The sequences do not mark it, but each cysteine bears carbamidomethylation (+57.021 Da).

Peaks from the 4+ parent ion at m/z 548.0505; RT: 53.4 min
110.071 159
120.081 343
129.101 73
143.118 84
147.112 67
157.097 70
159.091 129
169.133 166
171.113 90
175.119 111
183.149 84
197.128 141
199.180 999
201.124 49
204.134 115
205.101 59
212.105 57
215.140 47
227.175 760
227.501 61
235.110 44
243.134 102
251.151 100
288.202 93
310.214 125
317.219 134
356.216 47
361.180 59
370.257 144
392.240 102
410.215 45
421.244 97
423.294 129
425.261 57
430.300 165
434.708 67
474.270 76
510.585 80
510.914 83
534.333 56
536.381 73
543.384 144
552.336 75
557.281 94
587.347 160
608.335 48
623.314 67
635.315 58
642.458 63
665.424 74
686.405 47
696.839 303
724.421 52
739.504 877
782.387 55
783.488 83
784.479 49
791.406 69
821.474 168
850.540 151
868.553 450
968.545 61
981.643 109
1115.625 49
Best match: LGLGGPIGSGHQFFPWIHIR
Certainty: 0.90
PTMs: none
Precursor mass error: +1.6 ppm
Bonds covered: 8 of 19
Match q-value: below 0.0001
Source protein: Epimerase family protein SDR39U1 (SDR39U1, Q17QH8)
Order not fixed by the main ion series: L1-G2, L3-I7, G8-F13, W16-I17
Matched peaks:
110.071 159 imm(H)
120.081 343 imm(F)
129.101 73 n/a
143.118 84 a2
147.112 67 n/a
157.097 70 n/a
159.091 129 imm(W)
169.133 166 n/a
171.113 90 b2
175.119 111 y1
183.149 84 n/a
197.128 141 n/a
199.180 999 n/a
201.124 49 n/a
204.134 115 n/a
205.101 59 n/a
212.105 57 n/a
215.140 47 n/a
227.175 760 n/a
227.501 61 n/a
235.110 44 n/a
243.134 102 n/a
251.151 100 n/a
288.202 93 y2
310.214 125 n/a
317.219 134 n/a
356.216 47 n/a
361.180 59 n/a
370.257 144 n/a
392.240 102 n/a
410.215 45 n/a
421.244 97 n/a
423.294 129 n/a
425.261 57 y3
430.300 165 n/a
434.708 67 n/a
474.270 76 n/a
510.585 80 n/a
510.914 83 n/a
534.333 56 n/a
536.381 73 n/a
543.384 144 n/a
552.336 75 n/a
557.281 94 n/a
587.347 160 n/a
608.335 48 n/a
623.314 67 n/a
635.315 58 n/a
642.458 63 n/a
665.424 74 n/a
686.405 47 n/a
696.839 303 n/a
724.421 52 y5
739.504 877 n/a
782.387 55 n/a
783.488 83 n/a
784.479 49 n/a
791.406 69 y13++
821.474 168 y6
850.540 151 n/a
868.553 450 n/a
968.545 61 y7
981.643 109 n/a
1115.625 49 n/a
Probably co-isolated: LLEPVLLLGK [z=2] - y1 = 147.112, y2 = 204.134, b2 = 227.175, y3 = 317.219, b3 = 356.216, y4 = 430.300, y5 = 543.384, b5 = 552.336, y6 = 642.458, b6 = 665.424, y7 = 739.504, y8 = 868.553

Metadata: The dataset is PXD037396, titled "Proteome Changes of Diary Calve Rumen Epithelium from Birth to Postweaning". The sample was prepared from Bos taurus. Sample details: strain: Holstein; material: rumen epithelium. Proteins were proteolysed with trypsin. Note that the data were acquired on Q Exactive HF with HCD fragmentation.